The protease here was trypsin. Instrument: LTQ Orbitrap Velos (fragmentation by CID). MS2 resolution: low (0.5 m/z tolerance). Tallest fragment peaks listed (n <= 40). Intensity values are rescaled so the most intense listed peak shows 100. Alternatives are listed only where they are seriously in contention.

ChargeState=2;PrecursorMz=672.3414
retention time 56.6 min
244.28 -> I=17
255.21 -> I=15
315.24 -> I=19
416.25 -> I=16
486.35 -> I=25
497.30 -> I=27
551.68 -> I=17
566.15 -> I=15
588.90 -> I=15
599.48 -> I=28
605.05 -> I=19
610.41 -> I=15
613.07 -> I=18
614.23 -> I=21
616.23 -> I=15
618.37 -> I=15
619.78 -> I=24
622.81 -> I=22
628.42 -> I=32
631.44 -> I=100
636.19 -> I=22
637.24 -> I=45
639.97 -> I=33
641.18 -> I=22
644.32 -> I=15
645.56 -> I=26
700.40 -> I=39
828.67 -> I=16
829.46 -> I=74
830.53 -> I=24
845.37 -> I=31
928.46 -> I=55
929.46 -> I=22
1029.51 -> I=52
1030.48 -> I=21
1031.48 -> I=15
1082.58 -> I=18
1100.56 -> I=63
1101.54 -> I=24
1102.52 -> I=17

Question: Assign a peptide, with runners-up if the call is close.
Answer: NEATVETLTETK[+8.0142] (prob. 0.99)

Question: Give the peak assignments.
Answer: b2 (244.28) | b3 (315.24) | b4 (416.25) | y4 (486.35) | b5-H2O (497.30) | y5 (599.48) | b6 (644.32) | y6 (700.40) | y7 (829.46) | y7 isotope (830.53) | y8 (928.46) | y8 isotope (929.46) | y9 (1029.51) | y9 isotope (1030.48) | y10-H2O (1082.58) | y10 (1100.56) | y10 isotope (1101.54)

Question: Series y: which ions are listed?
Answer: y4, y5, y6, y7, y8, y9 and y10.

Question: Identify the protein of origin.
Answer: ATP-dependent RNA helicase DDX24 (DDX24, Q9GZR7), residues 556 to 567.